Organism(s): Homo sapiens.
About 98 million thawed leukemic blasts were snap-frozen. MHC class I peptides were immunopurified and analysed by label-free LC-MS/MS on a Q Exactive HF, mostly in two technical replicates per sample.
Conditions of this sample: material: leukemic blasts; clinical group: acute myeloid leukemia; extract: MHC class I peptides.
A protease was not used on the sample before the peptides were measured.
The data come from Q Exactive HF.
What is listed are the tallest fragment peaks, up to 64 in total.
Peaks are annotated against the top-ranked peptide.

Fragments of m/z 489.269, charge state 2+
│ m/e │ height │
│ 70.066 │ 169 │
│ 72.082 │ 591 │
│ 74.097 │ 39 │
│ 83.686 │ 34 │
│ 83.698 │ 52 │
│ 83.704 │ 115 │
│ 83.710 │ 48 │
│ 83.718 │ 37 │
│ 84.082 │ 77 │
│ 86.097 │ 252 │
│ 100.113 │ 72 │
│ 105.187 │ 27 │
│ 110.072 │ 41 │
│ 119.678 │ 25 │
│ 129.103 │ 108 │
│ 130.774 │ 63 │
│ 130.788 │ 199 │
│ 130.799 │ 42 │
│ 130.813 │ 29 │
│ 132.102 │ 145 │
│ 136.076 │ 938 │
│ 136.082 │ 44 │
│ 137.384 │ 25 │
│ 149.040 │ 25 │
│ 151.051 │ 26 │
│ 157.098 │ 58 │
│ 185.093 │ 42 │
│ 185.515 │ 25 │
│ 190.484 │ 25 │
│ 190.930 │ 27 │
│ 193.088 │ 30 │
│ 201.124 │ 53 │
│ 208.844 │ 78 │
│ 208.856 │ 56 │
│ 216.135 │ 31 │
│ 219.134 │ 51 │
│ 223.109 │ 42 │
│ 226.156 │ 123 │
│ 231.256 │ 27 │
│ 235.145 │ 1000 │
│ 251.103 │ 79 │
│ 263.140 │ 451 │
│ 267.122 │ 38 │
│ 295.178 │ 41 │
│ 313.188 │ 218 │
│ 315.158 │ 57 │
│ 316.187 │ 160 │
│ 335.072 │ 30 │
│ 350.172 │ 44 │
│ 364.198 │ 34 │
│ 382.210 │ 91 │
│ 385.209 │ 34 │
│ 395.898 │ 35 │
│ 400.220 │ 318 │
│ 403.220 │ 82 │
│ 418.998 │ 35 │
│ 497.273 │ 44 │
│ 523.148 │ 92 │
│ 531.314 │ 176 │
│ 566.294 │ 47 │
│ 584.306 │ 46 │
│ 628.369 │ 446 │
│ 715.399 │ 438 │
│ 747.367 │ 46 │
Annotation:
  132.102 y1 +L
  219.134 y2 +S
  316.187 y3 +P
  403.220 y4 +S
  531.314 y5 +K
  628.369 y6 +P
  715.399 y7 +S
  263.140 b2 +VY
  350.172 b3 +S
  201.124 y2-H2O
  385.209 y4-H2O
  235.145 a2
  157.098 SP-CO internal
  185.093 SP internal
  216.135 KS internal
  223.109 YS-CO internal
  226.156 PK internal
  251.103 YS internal
  295.178 SPK-H2O internal
  313.188 SPK internal
  400.220 SPKS internal
  497.273 PKSPS internal
  70.066 P immonium
  72.082 V immonium
  84.082 K-NH3 immonium
  86.097 L/I immonium
  136.076 Y immonium
Top candidate: VYSPKSPSL
Match confidence: almost certain
Lower-ranked matches: nothing close
Mods: none
Calculated monoisotopic mass: 976.5229 Da
Matched intensity: 77%
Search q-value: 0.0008
From protein: E3 ubiquitin-protein ligase MGRN1 (MGRN1, O60291)
Position in protein: 148-156
Species: Homo sapiens
Residues whose order the peaks leave open: V1-Y2